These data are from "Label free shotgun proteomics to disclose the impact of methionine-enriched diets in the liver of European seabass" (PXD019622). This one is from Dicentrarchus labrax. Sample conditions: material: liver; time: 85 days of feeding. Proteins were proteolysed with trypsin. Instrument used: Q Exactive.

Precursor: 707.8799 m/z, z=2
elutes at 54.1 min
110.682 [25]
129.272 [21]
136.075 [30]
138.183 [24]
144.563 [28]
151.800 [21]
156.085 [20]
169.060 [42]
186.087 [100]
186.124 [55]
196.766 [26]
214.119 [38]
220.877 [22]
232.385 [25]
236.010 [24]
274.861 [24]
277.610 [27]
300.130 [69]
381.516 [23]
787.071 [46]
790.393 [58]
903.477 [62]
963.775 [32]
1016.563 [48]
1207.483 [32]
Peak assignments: 169.060 b2-17, 186.087 b2, 186.124 int NV-28, 214.119 int NV, 300.130 b3, 790.393 y7, 903.477 y8, 1016.563 y9
Match: GQNVLLTENAEVK
Match probability: 0.90
Modified residues: none
Matched intensity: 51%
Bond coverage: 5 of 12
Order taken from the database: G1-Q2, T7-K13